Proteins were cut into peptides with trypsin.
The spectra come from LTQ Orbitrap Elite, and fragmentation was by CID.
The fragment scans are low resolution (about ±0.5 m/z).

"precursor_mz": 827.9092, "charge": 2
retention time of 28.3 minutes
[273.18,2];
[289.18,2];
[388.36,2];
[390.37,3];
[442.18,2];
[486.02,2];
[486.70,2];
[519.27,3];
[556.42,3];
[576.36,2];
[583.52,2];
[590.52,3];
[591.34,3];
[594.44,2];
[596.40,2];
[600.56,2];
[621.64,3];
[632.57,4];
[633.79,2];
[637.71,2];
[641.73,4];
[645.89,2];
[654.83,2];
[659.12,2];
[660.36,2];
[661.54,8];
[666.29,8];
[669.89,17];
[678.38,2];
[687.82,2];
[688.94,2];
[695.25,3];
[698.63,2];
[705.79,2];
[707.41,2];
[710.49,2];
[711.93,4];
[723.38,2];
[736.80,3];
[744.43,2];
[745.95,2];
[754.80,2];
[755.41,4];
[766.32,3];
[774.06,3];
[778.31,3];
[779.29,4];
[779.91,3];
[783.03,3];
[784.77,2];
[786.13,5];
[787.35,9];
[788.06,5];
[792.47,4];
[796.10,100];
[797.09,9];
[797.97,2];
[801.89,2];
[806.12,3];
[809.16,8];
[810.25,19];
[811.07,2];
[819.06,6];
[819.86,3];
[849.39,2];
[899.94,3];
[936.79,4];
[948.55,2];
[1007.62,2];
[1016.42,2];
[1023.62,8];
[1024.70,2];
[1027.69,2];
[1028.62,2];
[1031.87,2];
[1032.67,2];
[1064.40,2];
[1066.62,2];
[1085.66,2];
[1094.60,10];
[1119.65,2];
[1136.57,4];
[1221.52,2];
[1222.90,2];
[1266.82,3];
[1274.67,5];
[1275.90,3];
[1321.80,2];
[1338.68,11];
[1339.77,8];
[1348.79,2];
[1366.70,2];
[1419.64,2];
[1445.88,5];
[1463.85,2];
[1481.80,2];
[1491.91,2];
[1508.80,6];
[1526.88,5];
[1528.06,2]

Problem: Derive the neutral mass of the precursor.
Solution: Using (m/z − 1.00728) × 2, the mass is 1653.804 Da.

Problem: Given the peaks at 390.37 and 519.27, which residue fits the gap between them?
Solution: Observed 128.90, residue mass 129.04, matched to glutamate (E).

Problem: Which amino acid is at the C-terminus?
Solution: K, that is, lysine.

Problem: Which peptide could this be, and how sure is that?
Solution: KSTPFASQM[+15.9949]AAETAAK
Match confidence: 99%
Next best: n/a

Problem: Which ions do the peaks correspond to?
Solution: 390.37 y4, 519.27 y5, 590.52 y6, 632.57 b6, 661.54 y7, 669.89 y13(2+), 819.06 p-H2O(2+), 1023.62 y10, 1024.70 y10 M+1, 1094.60 y11, 1136.57 b11, 1321.80 y13-NH3, 1338.68 y13, 1339.77 y13 M+1, 1348.79 b13-H2O, 1419.64 b14-H2O, 1491.91 b15-NH3, 1526.88 y15, 1528.06 y15 M+1

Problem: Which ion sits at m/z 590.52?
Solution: The peak at m/z 590.52 comes from y6, that is, the last 6 residues (AETAAK), charge 1+.